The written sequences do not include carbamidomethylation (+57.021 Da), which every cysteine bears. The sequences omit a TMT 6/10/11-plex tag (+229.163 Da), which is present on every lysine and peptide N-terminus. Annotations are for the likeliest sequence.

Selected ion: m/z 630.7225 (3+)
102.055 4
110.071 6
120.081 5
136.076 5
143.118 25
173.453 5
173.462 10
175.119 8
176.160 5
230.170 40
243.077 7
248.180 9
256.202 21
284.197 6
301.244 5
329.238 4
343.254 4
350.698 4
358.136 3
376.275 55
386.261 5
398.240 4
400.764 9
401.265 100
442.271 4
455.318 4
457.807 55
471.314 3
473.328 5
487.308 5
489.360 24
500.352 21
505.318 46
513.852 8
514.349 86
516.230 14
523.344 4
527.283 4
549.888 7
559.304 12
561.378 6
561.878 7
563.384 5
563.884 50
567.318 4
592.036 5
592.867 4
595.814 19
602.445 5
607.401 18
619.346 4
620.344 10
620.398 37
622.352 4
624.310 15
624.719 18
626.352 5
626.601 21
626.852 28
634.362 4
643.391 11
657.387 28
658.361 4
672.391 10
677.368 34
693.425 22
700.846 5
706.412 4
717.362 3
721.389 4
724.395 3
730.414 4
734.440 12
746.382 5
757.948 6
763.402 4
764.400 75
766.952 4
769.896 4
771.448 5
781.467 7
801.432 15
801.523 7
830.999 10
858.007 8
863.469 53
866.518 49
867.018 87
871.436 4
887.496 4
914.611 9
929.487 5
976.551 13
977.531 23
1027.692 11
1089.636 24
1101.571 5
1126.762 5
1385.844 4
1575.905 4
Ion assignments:
| m/z | ion |
|---|---|
| 376.275 | y1 |
| 505.318 | y2 |
| 620.344 | y3 |
| 677.368 | y4 |
| 764.400 | y5 |
| 863.469 | y6 |
| 976.551 | y7 |
| 1089.636 | y8 |
| 781.467 | y10^2+ |
| 329.238 | b1 |
| 801.523 | b3 |
| 401.265 | b3^2+ |
| 914.611 | b4 |
| 457.807 | b4^2+ |
| 1027.692 | b5 |
| 514.349 | b5^2+ |
| 1126.762 | b6 |
| 563.884 | b6^2+ |
| 607.401 | b7^2+ |
| 1385.844 | b9 |
| 693.425 | b9^2+ |
| 757.948 | b10^2+ |
| 487.308 | y2-H2O |
| 746.382 | y5-H2O |
| 301.244 | a1 |
| 624.719 | parent-H2O^3+ |
| 102.055 | immonium E |
| 230.170 | intact tag |
Top candidate: VKDLIVSGDEK
Certainty: 99%
Formula: C76[13C]12H151N16[15N]3O25 | Theoretical neutral mass: 1889.1442 Da | Precursor mass error: +0.8 ppm | Source protein: Gem-associated protein 5 (GEMIN5, Q8TEQ6) | Location: 121-131

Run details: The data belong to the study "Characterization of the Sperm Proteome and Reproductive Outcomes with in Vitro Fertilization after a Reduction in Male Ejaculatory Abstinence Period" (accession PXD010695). Species sampled: Homo sapiens. Sample conditions: material: sperm from semen; clinical group: normal. Enzyme: trypsin. The spectra come from Orbitrap Fusion, and fragmentation was by HCD.